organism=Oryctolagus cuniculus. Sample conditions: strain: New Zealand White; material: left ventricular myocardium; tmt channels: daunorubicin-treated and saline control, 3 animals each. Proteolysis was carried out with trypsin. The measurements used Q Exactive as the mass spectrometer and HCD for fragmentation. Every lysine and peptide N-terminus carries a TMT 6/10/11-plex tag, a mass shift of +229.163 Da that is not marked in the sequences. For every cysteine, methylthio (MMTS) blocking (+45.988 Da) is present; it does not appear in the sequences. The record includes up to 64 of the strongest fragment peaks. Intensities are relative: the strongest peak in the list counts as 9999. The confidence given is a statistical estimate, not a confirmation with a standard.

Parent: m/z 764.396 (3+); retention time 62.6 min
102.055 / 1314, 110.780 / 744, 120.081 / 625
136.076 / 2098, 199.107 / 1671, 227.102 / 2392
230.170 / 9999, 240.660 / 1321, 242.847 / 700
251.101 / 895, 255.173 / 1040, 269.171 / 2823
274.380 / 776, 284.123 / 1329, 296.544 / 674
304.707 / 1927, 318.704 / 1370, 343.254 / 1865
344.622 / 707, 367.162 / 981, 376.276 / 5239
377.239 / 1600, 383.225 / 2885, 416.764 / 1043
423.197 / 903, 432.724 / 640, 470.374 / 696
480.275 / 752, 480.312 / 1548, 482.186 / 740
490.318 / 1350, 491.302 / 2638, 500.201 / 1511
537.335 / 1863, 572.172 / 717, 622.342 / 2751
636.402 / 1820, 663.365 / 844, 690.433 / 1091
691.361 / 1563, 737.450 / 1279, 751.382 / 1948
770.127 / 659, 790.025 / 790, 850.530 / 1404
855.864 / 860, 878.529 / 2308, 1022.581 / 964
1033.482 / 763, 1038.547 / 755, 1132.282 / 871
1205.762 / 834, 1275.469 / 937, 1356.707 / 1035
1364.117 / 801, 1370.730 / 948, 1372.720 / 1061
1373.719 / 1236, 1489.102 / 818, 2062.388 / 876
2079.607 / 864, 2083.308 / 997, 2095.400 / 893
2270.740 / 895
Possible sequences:
#1 LHGVEIPEGTDYEMDK (99%)
PTMs: only the fixed ones
Theoretical neutral mass: 2290.1557 Da
Bond coverage: 10 of 15
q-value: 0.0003
Source protein: Iron-sulfur cluster co-chaperone protein HscB (HSCB, G1T125)
Residues: 144-159
Species: Oryctolagus cuniculus
What each peak is: immonium E (102.055); immonium Y (136.076); intact tag (230.170); b2++ (240.660); b3++ (269.171); int(PEG) (284.123); b4++ (318.704); b1 (343.254); y1 (376.276); b5++ (383.225); int(HGVE) (423.197); b2 (480.312); y2 (491.302); int(PEGTD) (500.201); b3 (537.335); y3 (622.342); b4 (636.402); y4 (751.382); a6 (850.530); b6 (878.529)